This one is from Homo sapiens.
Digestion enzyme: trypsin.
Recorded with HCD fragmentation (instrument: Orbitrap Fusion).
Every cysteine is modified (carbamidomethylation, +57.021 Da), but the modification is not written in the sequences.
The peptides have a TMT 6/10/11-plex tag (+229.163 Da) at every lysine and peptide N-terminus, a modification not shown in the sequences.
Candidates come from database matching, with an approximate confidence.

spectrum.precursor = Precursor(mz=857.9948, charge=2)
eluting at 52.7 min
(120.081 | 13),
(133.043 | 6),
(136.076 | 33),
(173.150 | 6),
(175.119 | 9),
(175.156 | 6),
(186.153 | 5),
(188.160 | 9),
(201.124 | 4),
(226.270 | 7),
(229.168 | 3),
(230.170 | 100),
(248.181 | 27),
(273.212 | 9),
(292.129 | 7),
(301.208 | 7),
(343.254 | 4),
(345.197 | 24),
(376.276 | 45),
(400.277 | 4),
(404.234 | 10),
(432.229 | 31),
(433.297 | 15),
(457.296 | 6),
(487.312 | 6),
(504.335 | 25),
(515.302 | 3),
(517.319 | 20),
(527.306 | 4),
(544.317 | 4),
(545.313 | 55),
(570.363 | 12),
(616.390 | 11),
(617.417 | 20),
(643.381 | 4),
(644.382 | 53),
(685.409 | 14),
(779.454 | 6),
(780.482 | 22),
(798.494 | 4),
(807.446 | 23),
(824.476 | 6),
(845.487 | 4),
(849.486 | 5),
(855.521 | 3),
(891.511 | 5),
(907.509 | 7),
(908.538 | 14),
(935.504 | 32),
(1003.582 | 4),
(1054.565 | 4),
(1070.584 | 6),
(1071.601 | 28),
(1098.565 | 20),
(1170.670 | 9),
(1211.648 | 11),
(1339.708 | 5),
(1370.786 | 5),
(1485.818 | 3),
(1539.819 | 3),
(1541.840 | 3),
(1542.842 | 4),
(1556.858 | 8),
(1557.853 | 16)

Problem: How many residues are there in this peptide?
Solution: Number of residues: 10.

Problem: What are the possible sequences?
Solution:
* DSLVYQYLQK (prob. 99%)

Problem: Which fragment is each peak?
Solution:
imm Y 136.076
internal-SL 201.124
intact tag 230.170
internal-YQ 292.129
b1 345.197
y1 376.276
a2 404.234
b2 432.229
y2-NH3 487.312
y2 504.335
a3 517.319
b3-H2O 527.306
b3 545.313
a4 616.390
y3 617.417
b4 644.382
a5 779.454
y4 780.482
b5 807.446
parent-NH3 2+ 849.486
y5-NH3 891.511
a6 907.509
y5 908.538
b6 935.504
y6 1071.601
b7 1098.565
y7 1170.670
b8 1211.648
b9 1339.708
y9 1370.786